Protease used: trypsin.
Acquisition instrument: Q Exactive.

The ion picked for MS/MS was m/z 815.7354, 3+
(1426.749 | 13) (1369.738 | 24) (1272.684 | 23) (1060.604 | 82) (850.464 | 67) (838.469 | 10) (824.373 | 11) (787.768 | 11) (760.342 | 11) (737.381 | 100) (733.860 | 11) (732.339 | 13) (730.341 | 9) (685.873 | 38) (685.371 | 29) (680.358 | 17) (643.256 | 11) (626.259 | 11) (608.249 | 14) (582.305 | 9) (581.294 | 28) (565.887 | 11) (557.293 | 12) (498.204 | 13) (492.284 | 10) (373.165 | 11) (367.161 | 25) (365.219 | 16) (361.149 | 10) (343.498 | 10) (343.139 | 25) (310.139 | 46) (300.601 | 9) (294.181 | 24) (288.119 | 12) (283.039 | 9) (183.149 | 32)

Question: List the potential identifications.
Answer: SSWWGGVQMGPPDPILGVSEAFK (confident)

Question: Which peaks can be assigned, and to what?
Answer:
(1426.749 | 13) [y14] (1369.738 | 24) [y13] (1272.684 | 23) [y12] (1060.604 | 82) [y10] (850.464 | 67) [y8] (838.469 | 10) [none] (824.373 | 11) [none] (787.768 | 11) [none] (760.342 | 11) [b7] (737.381 | 100) [y7] (733.860 | 11) [none] (732.339 | 13) [none] (730.341 | 9) [none] (685.873 | 38) [y13(2+) M+1] (685.371 | 29) [y13(2+)] (680.358 | 17) [y6] (643.256 | 11) [b6-H2O] (626.259 | 11) [none] (608.249 | 14) [none] (582.305 | 9) [none] (581.294 | 28) [y5] (565.887 | 11) [none] (557.293 | 12) [none] (498.204 | 13) [none] (492.284 | 10) [none] (373.165 | 11) [internal WW] (367.161 | 25) [internal GPPD] (365.219 | 16) [y3] (361.149 | 10) [b3] (343.498 | 10) [none] (343.139 | 25) [b3-H2O] (310.139 | 46) [internal PPD] (300.601 | 9) [none] (294.181 | 24) [y2] (288.119 | 12) [internal SEA] (283.039 | 9) [none] (183.149 | 32) [none]